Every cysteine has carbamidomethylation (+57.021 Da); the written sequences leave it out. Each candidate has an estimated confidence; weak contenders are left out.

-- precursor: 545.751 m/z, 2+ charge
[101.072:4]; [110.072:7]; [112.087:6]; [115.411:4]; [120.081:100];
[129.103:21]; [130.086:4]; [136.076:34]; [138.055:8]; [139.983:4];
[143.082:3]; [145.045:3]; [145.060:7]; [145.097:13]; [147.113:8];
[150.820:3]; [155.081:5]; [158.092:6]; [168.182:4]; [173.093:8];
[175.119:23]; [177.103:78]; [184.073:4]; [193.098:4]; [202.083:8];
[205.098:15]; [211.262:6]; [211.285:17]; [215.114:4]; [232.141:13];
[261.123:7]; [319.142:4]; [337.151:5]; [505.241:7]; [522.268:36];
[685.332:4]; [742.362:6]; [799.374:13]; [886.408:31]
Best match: GFSGGYPYSR [99%]
Formula: C50H67N13O15
Monoisotopic mass: 1089.4880 Da
Explained intensity: 71%
Bonds covered: 5 of 9
Protein match: Metalloprotease PmbA (pmbA, Q0K887)
Taxon: Cupriavidus necator
Observed mass: 1089.487 Da
Order not fixed by the main ion series: G1-F2, P7-S9
Annotation:
immonium R-NH3: 112.09
immonium F: 120.08
immonium Y: 136.08
internal SG: 145.06
y1-NH3: 158.09
y1: 175.12
a2: 177.10
internal SGG-H2O: 184.07
internal SGG: 202.08
b2: 205.10
internal YP: 261.12
y4-NH3: 505.24
y4: 522.27
y5: 685.33
y7: 799.37
y8: 886.41

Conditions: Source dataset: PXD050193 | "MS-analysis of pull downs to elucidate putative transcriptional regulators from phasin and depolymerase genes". Sample: Cupriavidus necator H16. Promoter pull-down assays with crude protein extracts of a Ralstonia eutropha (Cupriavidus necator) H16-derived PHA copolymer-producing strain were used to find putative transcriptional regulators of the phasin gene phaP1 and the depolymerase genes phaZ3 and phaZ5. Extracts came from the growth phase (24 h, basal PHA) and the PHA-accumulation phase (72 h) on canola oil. The sample: strain: Re2058/pCB113 (derived from H16); material: promoter pull-down eluate from crude protein extract; medium: mineral salts medium with canola oil and urea; treatment: promoter DNA pull-down. The digest was prepared with trypsin. MS instrument: Q Exactive HF. Fragments with a clear isotope pattern were recalculated as singly charged ions.